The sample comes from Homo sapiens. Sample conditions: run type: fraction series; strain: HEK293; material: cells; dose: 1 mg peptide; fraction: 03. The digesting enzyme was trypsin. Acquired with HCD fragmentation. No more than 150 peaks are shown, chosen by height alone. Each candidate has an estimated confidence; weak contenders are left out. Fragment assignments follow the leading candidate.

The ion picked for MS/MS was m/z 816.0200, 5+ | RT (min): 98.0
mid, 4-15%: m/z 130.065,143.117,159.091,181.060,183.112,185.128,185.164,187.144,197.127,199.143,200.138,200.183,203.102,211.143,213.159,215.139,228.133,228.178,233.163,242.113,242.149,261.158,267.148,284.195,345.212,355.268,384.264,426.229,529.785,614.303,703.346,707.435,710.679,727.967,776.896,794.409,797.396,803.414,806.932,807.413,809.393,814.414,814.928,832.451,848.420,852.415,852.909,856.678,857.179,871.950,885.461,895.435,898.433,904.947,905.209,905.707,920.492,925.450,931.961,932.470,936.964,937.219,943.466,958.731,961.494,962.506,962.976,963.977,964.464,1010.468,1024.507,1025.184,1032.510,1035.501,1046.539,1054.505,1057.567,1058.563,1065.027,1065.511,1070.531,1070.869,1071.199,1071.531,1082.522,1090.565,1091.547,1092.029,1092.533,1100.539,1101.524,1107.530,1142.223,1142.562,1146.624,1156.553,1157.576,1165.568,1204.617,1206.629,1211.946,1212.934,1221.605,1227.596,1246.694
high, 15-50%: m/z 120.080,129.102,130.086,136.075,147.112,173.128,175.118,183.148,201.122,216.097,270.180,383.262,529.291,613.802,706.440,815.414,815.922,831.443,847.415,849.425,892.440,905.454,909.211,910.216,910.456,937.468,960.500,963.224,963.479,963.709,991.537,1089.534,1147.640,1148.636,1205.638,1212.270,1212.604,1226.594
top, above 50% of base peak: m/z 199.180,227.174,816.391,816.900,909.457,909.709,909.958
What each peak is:
a2	199.180
b2	227.174
imm F	120.080
y31^3 iso2	1212.604
y8	960.500
y1	147.112
y7	847.415
y31^3 iso1	1212.270
y10^2	613.802
y9	1089.534
y1-H2O	129.102
y10	1226.594
y1-NH3	130.086
y31^3 iso3	1212.934
y26^3	1024.507
y18-H2O^2	1091.547
y18-NH3^2 iso1	1092.533
y31^3	1211.946
a2 iso1	200.183
y18^2	1100.539
y10 iso1	1227.596
y15^2 iso1	932.470
imm W	159.091
y17^2	1065.027
y20^3	814.414
y10^2 iso1	614.303
y8-NH3	943.466
y15^2	931.961
b2 iso1	228.178
y18-NH3^2	1092.029
y7 iso1	848.420
Top hit: LLSQPISQHGQLANFLQAHEHLSWLHEINSQELEK as its M+1 isotope
Probability: 75%
Also possible: LLSQPISQHGQLANFLQ[Deamidated]AHEHLSWLHEINSQELEK 5%
From protein: Nuclear pore complex protein Nup133 (NUP133, Q8WUM0); Position in protein: 914-948; Organism: Homo sapiens; Measured neutral mass: 4075.064 Da (M+1 peak)